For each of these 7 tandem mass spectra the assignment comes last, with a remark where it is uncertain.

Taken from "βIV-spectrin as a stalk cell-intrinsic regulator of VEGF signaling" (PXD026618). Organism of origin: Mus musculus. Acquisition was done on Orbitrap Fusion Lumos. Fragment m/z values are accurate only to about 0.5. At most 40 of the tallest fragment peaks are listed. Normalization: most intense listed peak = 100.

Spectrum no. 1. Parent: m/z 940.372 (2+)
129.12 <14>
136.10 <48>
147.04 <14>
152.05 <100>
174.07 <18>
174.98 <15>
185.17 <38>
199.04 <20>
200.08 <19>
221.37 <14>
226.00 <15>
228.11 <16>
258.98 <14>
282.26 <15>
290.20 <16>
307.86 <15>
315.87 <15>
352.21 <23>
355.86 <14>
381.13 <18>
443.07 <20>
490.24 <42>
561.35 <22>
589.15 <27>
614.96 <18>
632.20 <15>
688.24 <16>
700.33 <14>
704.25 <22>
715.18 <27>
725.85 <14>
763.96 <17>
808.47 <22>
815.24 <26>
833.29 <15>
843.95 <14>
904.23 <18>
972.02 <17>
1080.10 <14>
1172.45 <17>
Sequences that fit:
#1 LAAQES(ph)S(ph)EAEDVTVDR (near certain, 99%)
Share of listed intensity explained: 28%
Bonds covered: 7 of 15
Precursor neutral mass: 1878.729 Da
Fragment matches:
mz,ion
490.24,y4
185.17,b2
589.15,y5
815.24,y7-18
704.25,y6
904.23,y8
763.96,y13-98(2+)
228.11,a3
290.20,y2
833.29,y7

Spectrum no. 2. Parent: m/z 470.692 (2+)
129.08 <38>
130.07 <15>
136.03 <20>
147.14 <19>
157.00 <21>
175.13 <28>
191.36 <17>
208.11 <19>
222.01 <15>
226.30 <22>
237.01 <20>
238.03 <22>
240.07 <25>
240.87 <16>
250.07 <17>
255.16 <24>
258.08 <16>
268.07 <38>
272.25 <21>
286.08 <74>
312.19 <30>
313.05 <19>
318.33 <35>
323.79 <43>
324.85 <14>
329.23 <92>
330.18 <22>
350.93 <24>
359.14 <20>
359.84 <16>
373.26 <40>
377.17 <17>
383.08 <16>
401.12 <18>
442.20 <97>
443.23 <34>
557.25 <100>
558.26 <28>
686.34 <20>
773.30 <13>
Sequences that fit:
#1 S(ph)STPSPER (toss-up, 50%)
#2 SS(ph)TPSPER (long shot, 35%)
#3 S(ph)SEDLGPR (long shot, 5%)
Precursor neutral mass: 939.369 Da
Fragment matches under the best match:
mz,ion
442.20,b5-98
443.23,b5-98 M+1
175.13,y1
255.16,b2
157.00,b2-98
237.01,b2-18
686.34,y6
401.12,y3
258.08,b3-98
773.30,y7

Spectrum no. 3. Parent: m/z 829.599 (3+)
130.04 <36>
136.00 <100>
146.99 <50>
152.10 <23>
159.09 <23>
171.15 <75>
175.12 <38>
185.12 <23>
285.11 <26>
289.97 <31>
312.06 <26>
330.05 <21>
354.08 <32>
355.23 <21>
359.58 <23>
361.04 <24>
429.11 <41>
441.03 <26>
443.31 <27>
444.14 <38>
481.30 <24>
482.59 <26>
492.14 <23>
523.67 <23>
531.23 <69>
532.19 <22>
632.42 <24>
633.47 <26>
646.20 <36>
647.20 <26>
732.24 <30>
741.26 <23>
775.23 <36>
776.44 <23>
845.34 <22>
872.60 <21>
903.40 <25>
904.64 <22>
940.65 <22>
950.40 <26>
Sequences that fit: no peptide assigned
Precursor neutral mass: 2485.775 Da

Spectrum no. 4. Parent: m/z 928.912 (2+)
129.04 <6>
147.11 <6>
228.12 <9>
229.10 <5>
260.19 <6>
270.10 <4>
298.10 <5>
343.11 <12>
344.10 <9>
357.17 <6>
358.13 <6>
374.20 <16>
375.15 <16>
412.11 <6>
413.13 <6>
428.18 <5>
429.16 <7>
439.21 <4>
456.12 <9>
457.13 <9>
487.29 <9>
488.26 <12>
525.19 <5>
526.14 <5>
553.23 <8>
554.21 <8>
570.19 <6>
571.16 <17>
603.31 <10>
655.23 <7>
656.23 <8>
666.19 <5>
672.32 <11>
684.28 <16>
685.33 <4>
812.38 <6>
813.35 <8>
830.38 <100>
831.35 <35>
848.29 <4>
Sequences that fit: none found
Precursor neutral mass: 1855.809 Da

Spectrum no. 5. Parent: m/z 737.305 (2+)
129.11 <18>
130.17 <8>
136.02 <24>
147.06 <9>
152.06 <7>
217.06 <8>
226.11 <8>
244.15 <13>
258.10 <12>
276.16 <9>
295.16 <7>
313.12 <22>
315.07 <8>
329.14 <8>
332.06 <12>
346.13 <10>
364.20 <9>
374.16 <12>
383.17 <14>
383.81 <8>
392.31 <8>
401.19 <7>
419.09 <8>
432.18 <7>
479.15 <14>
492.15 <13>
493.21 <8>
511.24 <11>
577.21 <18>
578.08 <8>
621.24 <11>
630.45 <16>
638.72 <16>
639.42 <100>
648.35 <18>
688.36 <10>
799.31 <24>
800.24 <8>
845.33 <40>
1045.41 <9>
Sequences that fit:
#1 RSS(ph)PS(ph)PPLSEEK (very likely, 90%)
#2 RS(ph)SPS(ph)PPLSEEK (long shot, 5%)
Positional isomers that this scan does not fully resolve.
Share of listed intensity explained: 34%
Bonds covered: 5 of 11
Precursor neutral mass: 1472.595 Da
Fragment matches under the best match:
mz,ion
799.31,y7
313.12,b3-98
129.11,a1 or y1-18
577.21,b5-98
383.17,a3
492.15,y4
244.15,b2
258.10,y2-18
688.36,parent-98(2+)
276.16,y2
147.06,y1
1045.41,y9-18
226.11,b2-18
800.24,y7 M+1
578.08,b5-98 M+1

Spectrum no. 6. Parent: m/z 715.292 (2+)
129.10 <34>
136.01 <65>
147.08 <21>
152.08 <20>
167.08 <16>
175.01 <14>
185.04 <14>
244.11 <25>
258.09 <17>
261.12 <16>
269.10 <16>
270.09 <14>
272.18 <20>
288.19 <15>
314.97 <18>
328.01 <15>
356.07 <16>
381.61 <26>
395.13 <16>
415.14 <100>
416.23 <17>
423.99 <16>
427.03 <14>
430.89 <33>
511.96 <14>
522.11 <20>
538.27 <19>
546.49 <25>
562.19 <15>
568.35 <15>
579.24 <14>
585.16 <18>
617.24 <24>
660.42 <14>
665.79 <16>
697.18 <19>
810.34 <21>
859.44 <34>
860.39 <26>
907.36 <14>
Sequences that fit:
#1 SST(ph)PS(ph)PQAVPGNK (very likely, 85%)
#2 SS(ph)T(ph)PSPQAVPGNK (long shot, 5%)
Positional isomers that this scan does not fully resolve.
Share of listed intensity explained: 36%
Bonds covered: 7 of 12
Precursor neutral mass: 1428.569 Da
Fragment matches under the best match:
mz,ion
415.14,y4
129.10,y1-18
810.34,y8
147.08,y1
522.11,b5-98
585.16,y6
258.09,b3-98
416.23,y4 M+1
356.07,b3
261.12,y2
328.01,a3
579.24,y11-98(2+)
175.01,b2

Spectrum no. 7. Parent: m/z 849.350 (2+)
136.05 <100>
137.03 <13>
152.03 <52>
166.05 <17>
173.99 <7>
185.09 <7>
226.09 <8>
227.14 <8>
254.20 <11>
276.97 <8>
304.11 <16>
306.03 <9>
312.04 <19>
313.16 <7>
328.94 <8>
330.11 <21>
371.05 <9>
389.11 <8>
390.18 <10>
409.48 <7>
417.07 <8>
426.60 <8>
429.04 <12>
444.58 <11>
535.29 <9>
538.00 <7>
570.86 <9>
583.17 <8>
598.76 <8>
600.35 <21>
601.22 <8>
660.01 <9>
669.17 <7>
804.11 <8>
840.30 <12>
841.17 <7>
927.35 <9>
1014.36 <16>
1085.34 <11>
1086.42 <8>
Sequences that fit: unassigned
Precursor neutral mass: 1696.685 Da